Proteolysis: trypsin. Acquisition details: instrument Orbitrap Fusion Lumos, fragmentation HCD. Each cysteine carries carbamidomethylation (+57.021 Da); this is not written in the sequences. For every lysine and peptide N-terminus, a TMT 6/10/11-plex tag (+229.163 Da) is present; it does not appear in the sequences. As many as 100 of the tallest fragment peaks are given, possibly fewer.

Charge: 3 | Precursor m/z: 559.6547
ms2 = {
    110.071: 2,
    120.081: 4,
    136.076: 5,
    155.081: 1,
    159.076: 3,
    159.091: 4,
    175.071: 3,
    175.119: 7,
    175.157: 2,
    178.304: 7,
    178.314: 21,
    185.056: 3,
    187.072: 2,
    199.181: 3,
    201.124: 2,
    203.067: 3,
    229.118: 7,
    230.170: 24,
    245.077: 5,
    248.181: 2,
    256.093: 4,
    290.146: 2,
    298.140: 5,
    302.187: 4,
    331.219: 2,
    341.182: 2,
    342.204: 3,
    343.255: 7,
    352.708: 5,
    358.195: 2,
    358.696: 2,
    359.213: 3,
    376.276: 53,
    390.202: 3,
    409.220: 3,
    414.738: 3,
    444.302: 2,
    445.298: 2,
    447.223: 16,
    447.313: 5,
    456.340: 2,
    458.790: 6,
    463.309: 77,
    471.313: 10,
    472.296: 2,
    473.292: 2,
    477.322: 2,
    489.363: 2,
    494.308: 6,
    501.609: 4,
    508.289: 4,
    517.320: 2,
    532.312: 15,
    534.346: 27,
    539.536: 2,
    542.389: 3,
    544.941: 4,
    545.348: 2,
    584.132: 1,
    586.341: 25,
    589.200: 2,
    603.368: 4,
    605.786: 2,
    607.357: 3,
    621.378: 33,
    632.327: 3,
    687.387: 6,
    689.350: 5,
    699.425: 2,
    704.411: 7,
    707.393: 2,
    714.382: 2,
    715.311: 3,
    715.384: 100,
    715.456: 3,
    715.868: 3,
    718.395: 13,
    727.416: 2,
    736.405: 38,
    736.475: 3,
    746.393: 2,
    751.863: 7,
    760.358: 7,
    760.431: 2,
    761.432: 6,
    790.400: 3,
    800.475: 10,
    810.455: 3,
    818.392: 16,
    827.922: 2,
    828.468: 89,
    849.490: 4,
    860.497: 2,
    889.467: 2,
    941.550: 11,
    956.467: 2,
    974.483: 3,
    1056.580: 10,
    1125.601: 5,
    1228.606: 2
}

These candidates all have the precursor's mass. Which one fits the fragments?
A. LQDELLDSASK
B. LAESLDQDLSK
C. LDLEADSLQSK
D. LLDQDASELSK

Best fit: A

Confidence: 99%
Explained peaks: 159.08 is SA internal, 175.07 is DS-CO internal, 185.06 is DS-H2O internal, 201.12 is LD-CO internal, 203.07 is DS internal, 229.12 is LD internal, 230.17 is whole tag, 245.08 is DE internal, 302.19 is y4-H2O++, 342.20 is LLD internal, 343.26 is b1, 376.28 is y1, 445.30 is y2-H2O, 463.31 is y2, 471.31 is b2, 517.32 is y3-NH3, 534.35 is y3, 586.34 is b3, 603.37 is y4-H2O, 621.38 is y4, 687.39 is a4, 715.38 is b4, 718.40 is y5-H2O, 736.41 is y5, 800.48 is a5, 810.46 is b5-H2O, 828.47 is b5, 849.49 is y6, 941.55 is b6, 1056.58 is b7, 1125.60 is b8-H2O